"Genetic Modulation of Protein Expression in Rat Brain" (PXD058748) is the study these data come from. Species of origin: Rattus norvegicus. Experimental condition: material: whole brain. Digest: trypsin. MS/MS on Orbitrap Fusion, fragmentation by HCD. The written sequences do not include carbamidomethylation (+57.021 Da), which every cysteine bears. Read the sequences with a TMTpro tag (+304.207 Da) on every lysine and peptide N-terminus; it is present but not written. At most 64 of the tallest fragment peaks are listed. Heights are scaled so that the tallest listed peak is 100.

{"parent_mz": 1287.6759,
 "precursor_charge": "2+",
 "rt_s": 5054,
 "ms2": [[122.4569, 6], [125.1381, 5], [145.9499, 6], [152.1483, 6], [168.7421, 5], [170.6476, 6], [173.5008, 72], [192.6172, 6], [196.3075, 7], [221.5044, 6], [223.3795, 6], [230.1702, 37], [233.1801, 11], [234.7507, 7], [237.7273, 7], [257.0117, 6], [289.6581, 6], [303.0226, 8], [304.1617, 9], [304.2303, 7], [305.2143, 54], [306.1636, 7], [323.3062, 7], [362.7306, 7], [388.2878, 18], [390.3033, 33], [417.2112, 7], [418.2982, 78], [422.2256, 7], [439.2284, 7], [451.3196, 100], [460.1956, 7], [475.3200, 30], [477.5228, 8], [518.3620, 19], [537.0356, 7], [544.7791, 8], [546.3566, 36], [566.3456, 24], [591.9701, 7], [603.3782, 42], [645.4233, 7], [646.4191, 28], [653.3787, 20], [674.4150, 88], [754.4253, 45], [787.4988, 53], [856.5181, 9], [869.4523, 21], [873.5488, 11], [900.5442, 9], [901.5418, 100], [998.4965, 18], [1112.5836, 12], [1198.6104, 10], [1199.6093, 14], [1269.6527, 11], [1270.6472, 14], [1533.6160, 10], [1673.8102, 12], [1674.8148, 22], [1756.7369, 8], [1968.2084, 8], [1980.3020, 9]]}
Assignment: LGAGALNPGSYASLEDTSDK - 99%
Modifications: only the fixed ones | Molecular formula: C99[13C]14H182N24[15N]4O39 | Precursor mass error: -3.8 ppm | Intensity explained: 69% | Organism: Rattus norvegicus | Neutral mass: 2573.337 Da | Order not fixed by the main ion series: P8-Y11, S13-L14
Ions assigned: 451.3196 -> y(1); 566.3456 -> y(2); 653.3787 -> y(3); 754.4253 -> y(4); 869.4523 -> y(5); 998.4965 -> y(6); 1198.6104 -> y(8); 1269.6527 -> y(9); 1673.8102 -> y(13); 418.2982 -> b(1); 475.3200 -> b(2); 546.3566 -> b(3); 603.3782 -> b(4); 674.4150 -> b(5); 787.4988 -> b(6); 901.5418 -> b(7); 390.3033 -> a(1); 518.3620 -> a(3); 646.4191 -> a(5); 873.5488 -> a(7); 305.2143 -> tag ion; 1199.6093 -> y(8) isotope; 1270.6472 -> y(9) isotope; 1674.8148 -> y(13) isotope